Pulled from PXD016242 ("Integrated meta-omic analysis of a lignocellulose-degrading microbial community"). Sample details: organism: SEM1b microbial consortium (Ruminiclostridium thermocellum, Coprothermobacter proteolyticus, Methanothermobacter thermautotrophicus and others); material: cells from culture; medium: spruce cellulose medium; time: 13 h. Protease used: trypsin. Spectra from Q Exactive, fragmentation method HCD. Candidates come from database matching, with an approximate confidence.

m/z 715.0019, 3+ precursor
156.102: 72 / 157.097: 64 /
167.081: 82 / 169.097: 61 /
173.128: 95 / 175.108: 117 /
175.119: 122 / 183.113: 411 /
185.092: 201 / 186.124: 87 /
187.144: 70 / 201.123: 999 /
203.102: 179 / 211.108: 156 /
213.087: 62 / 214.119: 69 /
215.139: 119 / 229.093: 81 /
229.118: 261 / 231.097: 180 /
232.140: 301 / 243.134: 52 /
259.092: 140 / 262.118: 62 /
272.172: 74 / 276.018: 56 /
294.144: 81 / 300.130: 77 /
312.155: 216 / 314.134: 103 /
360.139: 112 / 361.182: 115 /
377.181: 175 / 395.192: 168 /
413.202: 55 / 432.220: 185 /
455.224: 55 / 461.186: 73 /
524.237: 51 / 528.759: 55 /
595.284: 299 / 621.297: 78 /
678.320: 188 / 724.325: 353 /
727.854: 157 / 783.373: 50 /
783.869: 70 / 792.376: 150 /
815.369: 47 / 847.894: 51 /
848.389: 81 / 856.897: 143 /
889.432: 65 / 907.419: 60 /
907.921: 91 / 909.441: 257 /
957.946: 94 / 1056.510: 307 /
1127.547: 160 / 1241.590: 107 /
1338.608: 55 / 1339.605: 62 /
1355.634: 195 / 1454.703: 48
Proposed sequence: EVTTEEVNNAFK[+57.0215]EYAEGR
How sure: probable
Next best: none close
Mods: carbamidomethylation on K12 | Molecular formula: C91H139N25O35 | Calculated mass: 2141.9865 Da | Mass error: -1.2 ppm | Matched intensity: 78% | Bonds covered: 16 of 17 | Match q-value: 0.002 | From protein: Glyceraldehyde-3-phosphate dehydrogenase (gap, B5Y8H9) | Location: 252-269 | Species: Coprothermobacter proteolyticus
Peak identities:
156.102: 72 <?> / 157.097: 64 <?> /
167.081: 82 <?> / 169.097: 61 <?> /
173.128: 95 <?> / 175.108: 117 <internal TT-CO> /
175.119: 122 <y1> / 183.113: 411 <?> /
185.092: 201 <internal TT-H2O> / 186.124: 87 <internal VN-CO> /
187.144: 70 <?> / 201.123: 999 <a2> /
203.102: 179 <internal TT> / 211.108: 156 <b2-H2O> /
213.087: 62 <internal TE-H2O> / 214.119: 69 <internal VN> /
215.139: 119 <?> / 229.093: 81 <internal NN> /
229.118: 261 <b2> / 231.097: 180 <internal TE> /
232.140: 301 <y2> / 243.134: 52 <?> /
259.092: 140 <internal EE> / 262.118: 62 <?> /
272.172: 74 <?> / 276.018: 56 <?> /
294.144: 81 <?> / 300.130: 77 <internal NNA> /
312.155: 216 <b3-H2O> / 314.134: 103 <?> /
360.139: 112 <internal TEE> / 361.182: 115 <y3> /
377.181: 175 <?> / 395.192: 168 <?> /
413.202: 55 <b4-H2O> / 432.220: 185 <y4> /
455.224: 55 <y7++> / 461.186: 73 <internal TTEE> /
524.237: 51 <?> / 528.759: 55 <y8++> /
595.284: 299 <y5> / 621.297: 78 <y10++> /
678.320: 188 <y11++> / 724.325: 353 <y6> /
727.854: 157 <y12++> / 783.373: 50 <y13-H2O++> /
783.869: 70 <y13-NH3++> / 792.376: 150 <y13++> /
815.369: 47 <?> / 847.894: 51 <?> /
848.389: 81 <y14-NH3++> / 856.897: 143 <y14++> /
889.432: 65 <?> / 907.419: 60 <y15++> /
907.921: 91 <y15++ isotope> / 909.441: 257 <y7> /
957.946: 94 <y16++> / 1056.510: 307 <y8> /
1127.547: 160 <y9> / 1241.590: 107 <y10> /
1338.608: 55 <y11-NH3> / 1339.605: 62 <y11-NH3 isotope> /
1355.634: 195 <y11> / 1454.703: 48 <y12>